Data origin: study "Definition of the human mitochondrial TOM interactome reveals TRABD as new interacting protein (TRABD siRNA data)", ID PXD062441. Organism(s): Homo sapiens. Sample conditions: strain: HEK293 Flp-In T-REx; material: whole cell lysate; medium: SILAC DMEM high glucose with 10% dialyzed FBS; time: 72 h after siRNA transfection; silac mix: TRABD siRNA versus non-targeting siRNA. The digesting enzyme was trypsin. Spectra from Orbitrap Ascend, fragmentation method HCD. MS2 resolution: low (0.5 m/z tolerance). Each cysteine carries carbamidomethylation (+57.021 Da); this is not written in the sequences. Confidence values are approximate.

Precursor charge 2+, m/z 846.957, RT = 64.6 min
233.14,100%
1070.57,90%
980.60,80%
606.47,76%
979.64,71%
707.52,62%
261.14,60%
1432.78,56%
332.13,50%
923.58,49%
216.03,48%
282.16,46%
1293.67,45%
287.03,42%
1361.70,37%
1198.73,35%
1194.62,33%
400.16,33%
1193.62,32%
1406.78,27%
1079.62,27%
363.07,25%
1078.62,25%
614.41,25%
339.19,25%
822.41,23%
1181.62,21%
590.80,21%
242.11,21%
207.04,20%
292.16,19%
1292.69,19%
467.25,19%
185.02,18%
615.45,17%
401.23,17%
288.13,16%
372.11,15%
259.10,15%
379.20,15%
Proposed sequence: FIAYQFTDTPLQIK[Label:13C(6)15N(2)]
Certainty: firm
Next best: none
Calculated mass: 1691.9014 Da | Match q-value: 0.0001 | Protein match: Transcription elongation factor SPT5 (SUPT5H, O00267) | Position in protein: 200-213 | Organism: Homo sapiens
Assigned peaks:
233.14  a2
261.14  b2
332.13  b3
379.20  y3-NH3
467.25  a4
590.80  y10-H2O 2+
606.47  y5
707.52  y6
822.41  y7
923.58  y8
1070.57  y9
1181.62  y10-NH3
1198.73  y10
1361.70  y11
1432.78  y12